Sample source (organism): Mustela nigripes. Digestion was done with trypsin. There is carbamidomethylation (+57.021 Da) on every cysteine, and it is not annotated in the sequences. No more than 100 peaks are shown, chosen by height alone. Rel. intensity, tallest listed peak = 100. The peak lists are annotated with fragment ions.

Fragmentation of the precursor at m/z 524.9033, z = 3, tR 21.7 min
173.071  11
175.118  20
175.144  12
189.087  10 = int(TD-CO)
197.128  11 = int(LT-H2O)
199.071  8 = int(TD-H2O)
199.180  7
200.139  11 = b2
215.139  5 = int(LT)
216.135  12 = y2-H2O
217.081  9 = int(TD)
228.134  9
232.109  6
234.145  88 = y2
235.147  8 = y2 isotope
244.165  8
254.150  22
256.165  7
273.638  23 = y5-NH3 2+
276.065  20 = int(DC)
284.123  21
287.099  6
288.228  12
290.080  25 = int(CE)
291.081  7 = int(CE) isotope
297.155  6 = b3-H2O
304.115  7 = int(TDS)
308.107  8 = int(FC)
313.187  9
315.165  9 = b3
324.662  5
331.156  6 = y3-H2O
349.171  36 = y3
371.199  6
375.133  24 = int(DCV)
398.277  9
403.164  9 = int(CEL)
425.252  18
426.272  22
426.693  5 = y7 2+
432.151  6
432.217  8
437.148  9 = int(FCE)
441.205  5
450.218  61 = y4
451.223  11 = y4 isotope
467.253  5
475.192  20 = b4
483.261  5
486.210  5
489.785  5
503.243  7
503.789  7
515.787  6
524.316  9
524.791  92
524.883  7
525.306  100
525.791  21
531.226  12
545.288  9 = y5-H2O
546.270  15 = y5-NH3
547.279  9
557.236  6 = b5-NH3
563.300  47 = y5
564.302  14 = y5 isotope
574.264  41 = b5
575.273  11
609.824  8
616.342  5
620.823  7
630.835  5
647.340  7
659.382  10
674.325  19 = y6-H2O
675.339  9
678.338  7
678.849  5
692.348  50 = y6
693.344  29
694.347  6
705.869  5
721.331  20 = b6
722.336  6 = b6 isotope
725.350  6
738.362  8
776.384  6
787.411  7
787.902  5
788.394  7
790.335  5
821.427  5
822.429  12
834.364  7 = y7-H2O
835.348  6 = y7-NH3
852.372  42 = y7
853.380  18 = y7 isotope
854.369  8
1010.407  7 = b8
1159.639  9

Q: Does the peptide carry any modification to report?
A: No reportable modification.

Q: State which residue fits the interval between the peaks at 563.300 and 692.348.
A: The step is 129.048; glutamate (E) has residue mass 129.043 and matches it.

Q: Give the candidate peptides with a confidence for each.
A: AKDCVFCELTDSK (0.99)

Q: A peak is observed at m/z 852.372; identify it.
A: The identity of the m/z 852.372 peak is y7: the last 7 residues (CELTDSK), charge 1+.